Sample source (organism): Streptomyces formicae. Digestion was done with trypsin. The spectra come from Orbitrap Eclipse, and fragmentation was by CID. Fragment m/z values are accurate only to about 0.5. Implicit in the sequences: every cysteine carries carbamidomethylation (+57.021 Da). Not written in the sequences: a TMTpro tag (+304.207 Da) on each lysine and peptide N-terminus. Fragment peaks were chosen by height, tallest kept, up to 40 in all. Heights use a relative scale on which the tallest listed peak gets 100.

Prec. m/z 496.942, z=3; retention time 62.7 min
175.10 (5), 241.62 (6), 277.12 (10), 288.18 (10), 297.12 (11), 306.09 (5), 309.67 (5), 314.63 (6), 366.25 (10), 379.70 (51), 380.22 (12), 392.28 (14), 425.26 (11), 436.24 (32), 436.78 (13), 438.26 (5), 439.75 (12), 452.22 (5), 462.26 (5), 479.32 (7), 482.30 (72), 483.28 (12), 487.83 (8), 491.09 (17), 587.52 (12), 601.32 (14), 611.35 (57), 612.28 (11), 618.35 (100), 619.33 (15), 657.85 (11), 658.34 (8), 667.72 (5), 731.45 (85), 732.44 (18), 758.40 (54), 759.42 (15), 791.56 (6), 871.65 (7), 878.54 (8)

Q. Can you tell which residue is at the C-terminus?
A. That is arginine (R).

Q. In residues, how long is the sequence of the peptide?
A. A total of 10 residues.

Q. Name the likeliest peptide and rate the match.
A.
1) SPEIFEGHLR (0.99)

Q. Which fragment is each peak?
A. 175.10 is y1; 288.18 is y2; 425.26 is y3; 482.30 is y4; 241.62 is y4++; 611.35 is y5; 306.09 is y5++; 758.40 is y6; 379.70 is y6++; 871.65 is y7; 436.24 is y7++; 392.28 is b1; 618.35 is b3; 309.67 is b3++; 731.45 is b4; 878.54 is b5; 439.75 is b5++; 601.32 is b8++; 657.85 is b9++; 491.09 is prec-H2O+++; 483.28 is y4 13C; 612.28 is y5 13C; 619.33 is b3 13C; 732.44 is b4 13C; 759.42 is y6 13C

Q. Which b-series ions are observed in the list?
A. b1, b3, b4, b5, b8 and b9.